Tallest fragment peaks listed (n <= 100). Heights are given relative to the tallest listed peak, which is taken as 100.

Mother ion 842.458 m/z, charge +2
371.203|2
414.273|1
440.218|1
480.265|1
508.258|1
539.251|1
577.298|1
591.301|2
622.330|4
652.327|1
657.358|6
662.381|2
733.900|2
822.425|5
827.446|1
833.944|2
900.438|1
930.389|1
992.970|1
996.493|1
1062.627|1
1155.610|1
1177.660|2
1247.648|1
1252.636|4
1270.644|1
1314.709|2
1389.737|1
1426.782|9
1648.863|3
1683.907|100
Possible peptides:
1. AWLHNSISLFTPVAK (99%)
Mods: none
Explained intensity: 83%
Bonds covered: 8 of 14
Measured neutral mass: 1682.901 Da
Stretches of unproven order: A1-W2, S6-I7, S8-L9, F10-T11, P12-V13, A14-K15
What each peak is: b3+ 371.20 | y4+ 414.27 | a4+ 480.27 | b4+ 508.26 | y12++ 657.36 | y6+ 662.38 | b13++ 733.90 | b7+ 822.43 | precursor-NH3++ 833.94 | y10+ 1062.63 | b11-H2O+ 1252.64 | b11+ 1270.64 | y13+ 1426.78 | precursor+ 1683.91

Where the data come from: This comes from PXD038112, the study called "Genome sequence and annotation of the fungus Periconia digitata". Sample from Periconia digitata. Sample details: strain: Y3 (CNCM I-4278); material: mycelium. The proteins underwent trypsin digestion. The mass spectrometer used for acquisition was timsTOF Pro.